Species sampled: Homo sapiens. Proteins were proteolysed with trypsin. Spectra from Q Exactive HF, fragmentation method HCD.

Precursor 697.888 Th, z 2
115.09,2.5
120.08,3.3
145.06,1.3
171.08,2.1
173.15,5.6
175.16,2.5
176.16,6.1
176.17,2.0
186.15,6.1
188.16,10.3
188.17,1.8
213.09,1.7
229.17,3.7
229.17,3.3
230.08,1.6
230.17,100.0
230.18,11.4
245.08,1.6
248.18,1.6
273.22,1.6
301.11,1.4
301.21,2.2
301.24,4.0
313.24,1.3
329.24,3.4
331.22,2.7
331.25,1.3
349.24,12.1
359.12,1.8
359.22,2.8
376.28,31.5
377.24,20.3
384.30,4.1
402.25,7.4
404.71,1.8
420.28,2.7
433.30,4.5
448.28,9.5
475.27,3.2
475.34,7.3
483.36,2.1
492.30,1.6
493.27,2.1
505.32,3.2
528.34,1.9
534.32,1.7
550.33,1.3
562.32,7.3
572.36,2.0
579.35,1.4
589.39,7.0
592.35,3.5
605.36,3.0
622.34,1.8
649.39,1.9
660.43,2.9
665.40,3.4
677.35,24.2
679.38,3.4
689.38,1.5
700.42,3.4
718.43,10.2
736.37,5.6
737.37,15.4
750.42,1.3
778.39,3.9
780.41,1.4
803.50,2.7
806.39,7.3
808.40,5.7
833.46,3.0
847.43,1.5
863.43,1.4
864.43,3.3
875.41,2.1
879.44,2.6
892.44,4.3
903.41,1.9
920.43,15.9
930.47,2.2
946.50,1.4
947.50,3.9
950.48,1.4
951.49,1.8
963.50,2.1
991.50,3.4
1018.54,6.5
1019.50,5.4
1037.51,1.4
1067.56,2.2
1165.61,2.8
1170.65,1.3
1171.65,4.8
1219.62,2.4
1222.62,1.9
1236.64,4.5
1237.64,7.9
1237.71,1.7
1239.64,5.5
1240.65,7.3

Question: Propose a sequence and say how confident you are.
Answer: [TMT6plex]-FANDENVK[TMT6plex] (99%)

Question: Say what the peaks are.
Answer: immonium F = 120.08 | cleaved tag = 230.17 | int AND = 301.11 | a1 = 349.24 | int NDE = 359.12 | y1 = 376.28 | b1 = 377.24 | a2 = 420.28 | b2 = 448.28 | y2 = 475.34 | a3 = 534.32 | b3 = 562.32 | y3-NH3 = 572.36 | y3 = 589.39 | b4 = 677.35 | precursor-NH3(2+) = 689.38 | y4-H2O = 700.42 | y4 = 718.43 | a5 = 778.39 | b5 = 806.39 | y5 = 833.46 | a6 = 892.44 | b6-NH3 = 903.41 | b6 = 920.43 | y6-NH3 = 930.47 | y6 = 947.50 | a7 = 991.50 | y7 = 1018.54 | b7 = 1019.50

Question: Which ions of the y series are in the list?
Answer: y1, y2, y3, y4, y5, y6 and y7.

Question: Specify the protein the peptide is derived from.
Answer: Lysophosphatidylserine lipase ABHD12 (ABHD12, Q8N2K0), residues 312 to 319.

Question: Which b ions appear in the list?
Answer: b1, b2, b3, b4, b5, b6 and b7.

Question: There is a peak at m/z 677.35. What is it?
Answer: Peak at m/z 677.35, assigned b4: the first 4 residues (FAND), charge 1+.